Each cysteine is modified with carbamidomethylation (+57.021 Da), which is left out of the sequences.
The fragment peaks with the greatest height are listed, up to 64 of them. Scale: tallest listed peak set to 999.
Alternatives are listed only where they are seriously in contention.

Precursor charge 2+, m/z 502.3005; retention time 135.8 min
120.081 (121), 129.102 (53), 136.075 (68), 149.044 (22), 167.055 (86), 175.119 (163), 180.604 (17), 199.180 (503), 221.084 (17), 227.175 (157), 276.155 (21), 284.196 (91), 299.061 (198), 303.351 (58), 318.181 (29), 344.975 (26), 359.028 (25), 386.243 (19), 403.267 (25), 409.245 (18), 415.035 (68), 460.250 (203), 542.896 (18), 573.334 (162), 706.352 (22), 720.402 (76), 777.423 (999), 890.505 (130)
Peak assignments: immonium F = 120.08, y1 = 175.12, a2 = 199.18, b2 = 227.18, b3 = 284.20, internal-LGF = 318.18, y4 = 460.25, y5 = 573.33, y6 = 720.40, y7 = 777.42, y8 = 890.51
Leading candidate: LLGFLGLDR
Certainty: 0.99
Chemical formula: C47H78N12O12
Precursor error: +0.2 ppm
Intensity explained: 78%
Bonds covered: 6 of 8
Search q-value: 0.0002
Measured neutral mass: 1002.586 Da
Residues the ladder does not order: G6-D8

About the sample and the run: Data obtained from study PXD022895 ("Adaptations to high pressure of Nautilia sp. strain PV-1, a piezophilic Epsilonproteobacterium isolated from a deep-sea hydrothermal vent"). In terms of species, the sample is from Nautilia sp. PV-1. Cells lysed in Laemmli buffer with sonication and urea, SDS-PAGE gel bands trypsin-digested, peptides desalted on a precolumn and separated on a 75 µm nano column; label-free spectral counting on Q Exactive HF with nanoelectrospray. Conditions of this sample: strain: PV-1; material: cells; genome: NZ_CP026530. Protease used: trypsin. Mass spectrometer: Q Exactive HF.